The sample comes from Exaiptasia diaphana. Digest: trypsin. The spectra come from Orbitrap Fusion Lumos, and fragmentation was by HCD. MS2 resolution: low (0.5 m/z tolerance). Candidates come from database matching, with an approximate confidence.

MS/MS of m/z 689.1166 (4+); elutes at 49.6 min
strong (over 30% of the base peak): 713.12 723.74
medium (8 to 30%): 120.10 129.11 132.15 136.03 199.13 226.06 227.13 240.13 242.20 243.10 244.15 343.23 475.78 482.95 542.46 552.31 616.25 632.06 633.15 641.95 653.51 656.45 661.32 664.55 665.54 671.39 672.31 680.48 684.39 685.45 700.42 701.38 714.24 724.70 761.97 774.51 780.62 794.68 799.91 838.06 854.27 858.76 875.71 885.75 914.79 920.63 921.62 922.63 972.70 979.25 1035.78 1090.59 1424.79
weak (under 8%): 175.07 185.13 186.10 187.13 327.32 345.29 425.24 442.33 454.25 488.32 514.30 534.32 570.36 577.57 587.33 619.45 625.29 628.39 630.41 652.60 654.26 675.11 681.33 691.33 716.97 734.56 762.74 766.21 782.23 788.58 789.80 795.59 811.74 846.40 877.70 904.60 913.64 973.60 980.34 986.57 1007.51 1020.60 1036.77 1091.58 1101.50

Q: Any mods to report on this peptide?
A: None to report.

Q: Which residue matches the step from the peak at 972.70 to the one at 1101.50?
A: The residue mass of glutamate (E) is 129.04, which matches the gap of 128.80.

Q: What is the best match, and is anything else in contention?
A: NQDLNVLLQKYPPEEGSKPESVIR - confident

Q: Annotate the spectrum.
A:
136.03,imm(Y)
175.07,y1
226.06,b2-NH3
243.10,b2
454.25,b4-NH3
475.78,y13^3
664.55,y12^2
684.39,b6
700.42,y6
701.38,y6+i
713.12,y13^2
723.74,y19^3
794.68,y14^2
838.06,y22^3
858.76,y15^2
922.63,y16^2
972.70,y9
973.60,y9+i
979.25,y17^2
1020.60,b9-H2O
1035.78,y18^2
1101.50,y10
1424.79,y13

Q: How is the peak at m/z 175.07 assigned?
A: m/z 175.07 is labelled y1, which refers to the last residue (R), charge 1+.

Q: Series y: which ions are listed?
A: y1, y6, y9, y10, y12, y13, y14, y15, y16, y17, y18, y19 and y22.

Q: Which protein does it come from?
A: Neurexin-4 (A0A913WRN9), residues 480 to 503.

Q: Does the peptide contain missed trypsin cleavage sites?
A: The enzyme failed to cut after K10, giving a count of 1.